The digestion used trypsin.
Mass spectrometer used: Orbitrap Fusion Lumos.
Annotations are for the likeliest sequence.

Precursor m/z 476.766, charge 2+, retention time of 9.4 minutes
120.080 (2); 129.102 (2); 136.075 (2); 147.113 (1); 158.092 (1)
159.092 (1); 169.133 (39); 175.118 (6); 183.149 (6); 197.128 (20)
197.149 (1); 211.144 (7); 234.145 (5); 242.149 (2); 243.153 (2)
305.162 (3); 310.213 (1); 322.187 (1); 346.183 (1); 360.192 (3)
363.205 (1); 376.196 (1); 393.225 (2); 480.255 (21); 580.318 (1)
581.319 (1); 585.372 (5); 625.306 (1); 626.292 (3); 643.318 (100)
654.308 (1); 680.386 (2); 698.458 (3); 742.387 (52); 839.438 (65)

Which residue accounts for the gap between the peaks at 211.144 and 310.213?
Gap 99.069: valine (V), residue mass 99.068.

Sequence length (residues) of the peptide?
The peptide is 8 residues long.

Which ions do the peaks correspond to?
175.12 y1 +R, 322.19 y2 +F, 393.23 y3 +A, 480.26 y4 +S, 643.32 y5 +Y, 742.39 y6 +V, 839.44 y7 +P, 211.14 b2 +IP, 310.21 b3 +V, 158.09 y1-NH3, 305.16 y2-NH3, 376.20 y3-NH3, 625.31 y5-H2O, 626.29 y5-NH3, 183.15 a2, 169.13 internal-PV-CO, 197.13 internal-PV, 360.19 internal-PVY, 120.08 imm. F, 136.08 imm. Y

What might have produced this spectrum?
IPVYSAFR
How sure: 0.99

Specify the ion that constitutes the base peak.
mz=643.318; ion=y5; description=the last 5 residues (YSAFR), charge 1+